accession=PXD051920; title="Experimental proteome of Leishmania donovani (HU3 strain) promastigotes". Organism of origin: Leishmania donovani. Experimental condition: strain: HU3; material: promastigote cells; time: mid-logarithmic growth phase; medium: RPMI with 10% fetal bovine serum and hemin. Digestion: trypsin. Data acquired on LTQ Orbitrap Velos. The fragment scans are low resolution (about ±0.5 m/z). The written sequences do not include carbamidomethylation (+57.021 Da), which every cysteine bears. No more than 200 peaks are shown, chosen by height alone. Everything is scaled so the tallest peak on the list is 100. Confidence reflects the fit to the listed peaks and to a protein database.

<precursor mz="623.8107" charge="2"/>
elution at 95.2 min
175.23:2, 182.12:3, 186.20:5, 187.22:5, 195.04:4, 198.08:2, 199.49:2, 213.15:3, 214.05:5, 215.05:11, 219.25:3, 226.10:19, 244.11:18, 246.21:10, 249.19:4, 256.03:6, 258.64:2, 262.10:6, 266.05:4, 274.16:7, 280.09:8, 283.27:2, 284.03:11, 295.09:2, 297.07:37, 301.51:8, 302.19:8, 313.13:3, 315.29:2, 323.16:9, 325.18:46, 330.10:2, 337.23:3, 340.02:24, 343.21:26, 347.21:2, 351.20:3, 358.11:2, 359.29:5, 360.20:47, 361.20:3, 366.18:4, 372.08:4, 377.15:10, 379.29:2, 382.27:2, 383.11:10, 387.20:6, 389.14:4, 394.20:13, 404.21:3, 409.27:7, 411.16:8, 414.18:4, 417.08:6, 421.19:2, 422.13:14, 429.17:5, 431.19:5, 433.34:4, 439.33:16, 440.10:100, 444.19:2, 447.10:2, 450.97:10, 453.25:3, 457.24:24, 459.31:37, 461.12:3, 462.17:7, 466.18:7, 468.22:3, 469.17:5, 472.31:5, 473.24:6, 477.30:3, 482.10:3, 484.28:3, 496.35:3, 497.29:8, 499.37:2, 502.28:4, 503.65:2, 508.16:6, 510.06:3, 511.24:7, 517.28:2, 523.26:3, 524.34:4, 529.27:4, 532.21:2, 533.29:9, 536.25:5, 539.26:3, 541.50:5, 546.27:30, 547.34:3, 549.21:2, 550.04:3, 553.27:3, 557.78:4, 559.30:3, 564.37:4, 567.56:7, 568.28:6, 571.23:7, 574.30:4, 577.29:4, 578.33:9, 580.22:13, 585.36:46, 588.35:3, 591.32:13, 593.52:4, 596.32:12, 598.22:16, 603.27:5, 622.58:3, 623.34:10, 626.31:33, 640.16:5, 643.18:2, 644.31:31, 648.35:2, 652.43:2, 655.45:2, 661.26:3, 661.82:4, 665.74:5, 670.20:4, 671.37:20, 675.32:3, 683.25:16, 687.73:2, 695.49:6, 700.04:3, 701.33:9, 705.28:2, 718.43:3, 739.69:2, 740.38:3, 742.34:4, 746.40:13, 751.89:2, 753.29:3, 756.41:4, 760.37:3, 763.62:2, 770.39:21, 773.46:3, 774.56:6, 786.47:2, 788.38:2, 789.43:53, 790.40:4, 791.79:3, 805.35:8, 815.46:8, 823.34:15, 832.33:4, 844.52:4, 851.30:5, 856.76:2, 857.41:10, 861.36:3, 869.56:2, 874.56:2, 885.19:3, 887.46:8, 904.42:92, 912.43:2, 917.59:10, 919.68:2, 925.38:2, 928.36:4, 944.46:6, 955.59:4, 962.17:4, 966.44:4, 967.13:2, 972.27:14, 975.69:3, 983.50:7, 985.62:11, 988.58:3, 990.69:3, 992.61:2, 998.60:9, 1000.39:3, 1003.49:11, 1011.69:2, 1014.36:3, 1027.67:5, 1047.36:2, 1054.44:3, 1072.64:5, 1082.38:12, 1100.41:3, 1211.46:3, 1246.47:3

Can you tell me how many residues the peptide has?
11 residues.

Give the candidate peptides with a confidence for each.
ENVDWGSVNVK
Confidence: 0.99

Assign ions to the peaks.
246.21: y2; 360.20: y3; 459.31: y4; 546.27: y5; 789.43: y7; 904.42: y8; 1003.49: y9; 244.11: b2; 343.21: b3; 644.31: b5; 701.33: b6; 788.38: b7; 226.10: b2-H2O; 325.18: b3-H2O; 440.10: b4-H2O; 626.31: b5-H2O; 683.25: b6-H2O; 770.39: b7-H2O; 361.20: y3 M+1; 547.34: y5 M+1; 790.40: y7 M+1

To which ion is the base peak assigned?
The m/z 440.10 peak is b4-H2O, meaning the first 4 residues (ENVD), charge 1+ after loss of water.

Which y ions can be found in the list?
y2, y3, y4, y5, y7, y8 and y9.

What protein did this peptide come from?
phosphoenolpyruvate carboxykinase (ATP) (CGC20_32470, A0A3S7X0U3), residues 58 to 68 (shared; other genes: 2).